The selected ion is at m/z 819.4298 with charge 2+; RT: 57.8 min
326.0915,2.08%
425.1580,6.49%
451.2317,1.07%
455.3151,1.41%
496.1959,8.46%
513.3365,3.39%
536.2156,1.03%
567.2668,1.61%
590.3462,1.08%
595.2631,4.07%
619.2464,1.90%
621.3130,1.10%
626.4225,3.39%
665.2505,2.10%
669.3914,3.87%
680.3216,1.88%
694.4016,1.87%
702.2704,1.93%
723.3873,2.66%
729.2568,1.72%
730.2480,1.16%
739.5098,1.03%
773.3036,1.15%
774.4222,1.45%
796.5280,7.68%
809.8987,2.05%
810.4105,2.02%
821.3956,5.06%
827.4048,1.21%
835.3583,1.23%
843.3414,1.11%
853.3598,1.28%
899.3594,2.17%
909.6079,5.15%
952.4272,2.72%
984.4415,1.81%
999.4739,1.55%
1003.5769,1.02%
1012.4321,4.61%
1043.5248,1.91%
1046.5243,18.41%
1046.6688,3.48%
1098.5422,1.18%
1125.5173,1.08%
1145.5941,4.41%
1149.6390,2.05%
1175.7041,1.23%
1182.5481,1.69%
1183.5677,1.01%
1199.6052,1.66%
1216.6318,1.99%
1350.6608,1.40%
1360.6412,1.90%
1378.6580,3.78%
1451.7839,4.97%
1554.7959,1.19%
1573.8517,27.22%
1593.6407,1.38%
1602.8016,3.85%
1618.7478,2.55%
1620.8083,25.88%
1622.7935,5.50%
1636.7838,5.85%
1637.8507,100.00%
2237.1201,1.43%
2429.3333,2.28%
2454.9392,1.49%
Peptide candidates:
1. GEM(+15.99)EEHLGILGPVIK | 90%
Modifications: oxidation on M3 | Elemental formula: C72H120N18O23S | Calculated mass: 1636.8494 Da | Mass error: -2.7 ppm | Matched intensity: 47% | Cleavages seen: 10 of 14 | Residues whose order the peaks leave open: G1-E2, M3-E4, P12-V13, I14-K15
Assigned peaks: prec+ at 1637.8507; y(8)+ at 796.5280; y(9)+ at 909.6079; y(13)+ at 1451.7839; b(9)+ at 1012.4321; b(13)+ at 1378.6580; y(10)+ at 1046.6688; y(5)+ at 513.3365; y(6)+ at 626.4225; b(8)+ at 899.3594; b(6)-CH4SO+ at 665.2505; b(13)-H2O+ at 1360.6412; a(9)+ at 984.4415; b(6)+ at 729.2568; b(11)+ at 1182.5481; y(9)++ at 455.3151; a(13)+ at 1350.6608; b(8)-CH4SO+ at 835.3583; y(11)+ at 1175.7041; b(10)+ at 1125.5173; y(7)+ at 739.5098

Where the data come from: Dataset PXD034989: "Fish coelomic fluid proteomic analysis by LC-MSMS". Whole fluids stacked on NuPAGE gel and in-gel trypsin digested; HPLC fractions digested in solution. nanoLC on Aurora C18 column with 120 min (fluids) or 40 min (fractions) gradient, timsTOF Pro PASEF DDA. For digestion, trypsin was used. The instrument used was timsTOF Pro.